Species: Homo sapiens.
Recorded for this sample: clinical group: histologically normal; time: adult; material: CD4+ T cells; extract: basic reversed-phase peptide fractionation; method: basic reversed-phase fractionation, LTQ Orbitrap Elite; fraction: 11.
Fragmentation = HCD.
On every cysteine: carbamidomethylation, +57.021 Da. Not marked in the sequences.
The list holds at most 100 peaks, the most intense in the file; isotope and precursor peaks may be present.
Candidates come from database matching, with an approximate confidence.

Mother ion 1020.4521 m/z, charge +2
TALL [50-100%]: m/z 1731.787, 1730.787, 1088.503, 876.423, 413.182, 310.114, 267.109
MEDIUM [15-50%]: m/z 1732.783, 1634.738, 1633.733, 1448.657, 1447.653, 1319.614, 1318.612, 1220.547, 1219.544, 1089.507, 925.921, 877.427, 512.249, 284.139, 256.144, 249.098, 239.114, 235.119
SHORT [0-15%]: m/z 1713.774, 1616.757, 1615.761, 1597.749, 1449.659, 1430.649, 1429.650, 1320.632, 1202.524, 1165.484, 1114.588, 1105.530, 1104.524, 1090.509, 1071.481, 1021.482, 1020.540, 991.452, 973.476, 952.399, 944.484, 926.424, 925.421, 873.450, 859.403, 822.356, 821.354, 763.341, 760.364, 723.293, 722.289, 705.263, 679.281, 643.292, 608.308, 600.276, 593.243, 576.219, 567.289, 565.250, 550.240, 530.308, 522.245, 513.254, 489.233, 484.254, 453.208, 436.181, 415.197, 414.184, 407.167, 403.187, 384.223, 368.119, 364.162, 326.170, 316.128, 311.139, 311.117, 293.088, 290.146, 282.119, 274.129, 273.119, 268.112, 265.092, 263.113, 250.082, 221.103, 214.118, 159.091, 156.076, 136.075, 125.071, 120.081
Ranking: {"[+43.0058]-EHPWEVMPDLYFYRD": 0.99}
Mods: carbamylation on the N-terminus; Monoisotopic mass: 2038.8883 Da; Share of listed intensity explained: 79%; Observed mass: 2038.890 Da
Fragment matches: y2 = 290.146, y3 = 453.208, y4 = 600.276, y5 = 763.341, y6 = 876.423, y7 = 991.452, y8 = 1088.503, y9 = 1219.544, y10 = 1318.612, y11 = 1447.653, y12 = 1633.733, y13 = 1730.787, b2 = 310.114, b3 = 407.167, b4 = 593.243, b5 = 722.289, b6 = 821.354, b7 = 952.399, y2-NH3 = 273.119, y3-NH3 = 436.181, y6-NH3 = 859.403, y8-NH3 = 1071.481, y9-NH3 = 1202.524, y11-H2O = 1429.650, y13-NH3 = 1713.774, y14-H2O^2+ = 925.421, y14-NH3^2+ = 925.921, a2 = 282.119, a4 = 565.250, internal HP = 235.119, internal PW-CO = 256.144, internal PW = 284.139, internal YF = 311.139, internal WE = 316.128, internal PDL = 326.170, internal PWE = 413.182, internal WEV = 415.197, internal PDLY = 489.233, internal PWEV = 512.249, internal HPWE = 550.240, internal PWEVM = 643.292, immonium F = 120.081, immonium Y = 136.075, immonium W = 159.091, b2 M+1 = 311.117, internal PWE M+1 = 414.184, internal PWEV M+1 = 513.254, b5 M+1 = 723.293, b6 M+1 = 822.356, y6 M+1 = 877.427, y14-NH3^2+ M+1 = 926.424, y8 M+1 = 1089.507, y8 M+2 = 1090.509, y9 M+1 = 1220.547, y10 M+1 = 1319.614, y11-H2O M+1 = 1430.649, y11 M+1 = 1448.657, y11 M+2 = 1449.659, y12 M+1 = 1634.738, y13 M+1 = 1731.787, y13 M+2 = 1732.783